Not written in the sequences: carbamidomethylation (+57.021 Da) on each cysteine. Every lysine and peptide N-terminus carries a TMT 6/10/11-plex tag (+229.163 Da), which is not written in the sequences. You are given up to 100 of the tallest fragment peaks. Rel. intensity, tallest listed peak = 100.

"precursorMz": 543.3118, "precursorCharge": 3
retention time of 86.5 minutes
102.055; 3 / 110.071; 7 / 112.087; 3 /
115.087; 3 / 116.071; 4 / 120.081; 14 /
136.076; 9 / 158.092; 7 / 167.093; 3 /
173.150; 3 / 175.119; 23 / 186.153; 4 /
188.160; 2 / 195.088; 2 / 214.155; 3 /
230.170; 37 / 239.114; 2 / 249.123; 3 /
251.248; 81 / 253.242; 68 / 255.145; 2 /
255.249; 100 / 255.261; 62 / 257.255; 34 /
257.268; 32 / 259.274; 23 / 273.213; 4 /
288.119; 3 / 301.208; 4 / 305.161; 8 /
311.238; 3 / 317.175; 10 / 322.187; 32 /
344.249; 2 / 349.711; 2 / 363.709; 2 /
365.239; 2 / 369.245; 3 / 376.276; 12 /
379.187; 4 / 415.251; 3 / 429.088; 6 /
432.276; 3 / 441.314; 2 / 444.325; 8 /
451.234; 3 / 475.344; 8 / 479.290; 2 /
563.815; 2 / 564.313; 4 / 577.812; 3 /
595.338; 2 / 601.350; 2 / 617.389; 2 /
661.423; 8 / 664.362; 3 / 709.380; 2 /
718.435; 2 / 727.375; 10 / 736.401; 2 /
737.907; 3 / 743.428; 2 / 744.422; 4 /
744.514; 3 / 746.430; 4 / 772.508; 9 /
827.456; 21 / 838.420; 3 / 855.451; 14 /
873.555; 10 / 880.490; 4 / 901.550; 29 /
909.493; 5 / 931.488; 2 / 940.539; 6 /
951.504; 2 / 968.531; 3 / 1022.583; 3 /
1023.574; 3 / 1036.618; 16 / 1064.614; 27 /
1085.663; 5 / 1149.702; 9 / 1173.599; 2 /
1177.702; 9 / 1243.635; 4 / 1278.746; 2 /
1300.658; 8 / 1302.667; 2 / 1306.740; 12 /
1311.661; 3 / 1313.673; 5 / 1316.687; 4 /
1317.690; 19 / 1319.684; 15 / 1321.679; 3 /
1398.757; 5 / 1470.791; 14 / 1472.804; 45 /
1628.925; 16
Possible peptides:
#1 ANKEYLEFR, 99%
Modifications: only the fixed ones | Formula: C69[13C]8H120N16[15N]2O20 | Share of listed intensity explained: 28% | Cleavages seen: 8 of 8 | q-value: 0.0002 | Protein's organism: Cyprinodon variegatus | Neutral mass: 1626.914 Da
Fragment ions: 175.119 (y1); 322.187 (y2); 451.234 (y3); 564.313 (y4); 727.375 (y5); 664.362 (y8++); 301.208 (b1); 415.251 (b2); 772.508 (b3); 901.550 (b4); 1064.614 (b5); 1177.702 (b6); 1306.740 (b7); 158.092 (y1-NH3); 305.161 (y2-NH3); 273.213 (a1); 744.514 (a3); 873.555 (a4); 1036.618 (a5); 1149.702 (a6); 1278.746 (a7); 601.350 (internal NKE); 102.055 (imm(E)); 112.087 (imm(R-NH3)); 120.081 (imm(F)); 136.076 (imm(Y)); 230.170 (cleaved tag)

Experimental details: The sample analysed here came from Cyprinodon variegatus. Sample details: run type: fraction series; material: liver; sex: male; TMT mix: 5 ethinyl estradiol 100 ng/L pools and 5 solvent control (DMSO) pools; time: 7 days exposure. Proteolytic enzyme: trypsin. Instrument for these spectra: LTQ Orbitrap Elite.